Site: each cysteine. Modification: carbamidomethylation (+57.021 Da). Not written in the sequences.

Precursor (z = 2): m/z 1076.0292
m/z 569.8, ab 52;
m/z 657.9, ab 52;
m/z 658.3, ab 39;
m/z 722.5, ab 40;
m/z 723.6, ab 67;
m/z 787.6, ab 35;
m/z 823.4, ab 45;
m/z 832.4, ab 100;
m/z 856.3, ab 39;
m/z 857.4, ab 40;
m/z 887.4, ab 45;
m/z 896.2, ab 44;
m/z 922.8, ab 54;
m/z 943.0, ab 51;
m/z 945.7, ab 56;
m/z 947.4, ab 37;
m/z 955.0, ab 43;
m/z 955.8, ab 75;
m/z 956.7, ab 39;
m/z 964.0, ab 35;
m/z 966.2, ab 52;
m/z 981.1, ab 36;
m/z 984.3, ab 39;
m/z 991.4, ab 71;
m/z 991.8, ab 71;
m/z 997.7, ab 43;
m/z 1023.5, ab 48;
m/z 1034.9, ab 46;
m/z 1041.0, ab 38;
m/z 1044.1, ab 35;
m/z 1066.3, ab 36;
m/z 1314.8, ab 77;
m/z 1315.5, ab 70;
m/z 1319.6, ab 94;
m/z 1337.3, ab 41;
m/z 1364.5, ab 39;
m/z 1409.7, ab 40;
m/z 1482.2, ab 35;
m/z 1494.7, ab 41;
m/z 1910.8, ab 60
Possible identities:
1. SIEGDTALGM(+15.99)QSLPVAFGVDK, 0.60
2. another sequence or form, 0.40
Marked peaks:
  832.4 y8
  1364.5 y13
  991.4 b10
  1319.6 b13

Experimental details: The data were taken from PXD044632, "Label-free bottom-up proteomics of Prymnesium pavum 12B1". The sample was obtained from Prymnesium parvum. Sample conditions: strain: 12B1; material: lyophilized cell pellet; extract: tryptic peptides (urea/SDS lysate). The peptides result from digestion with trypsin. Instrument: Orbitrap Fusion, CID. MS2 resolution: low (0.5 m/z tolerance).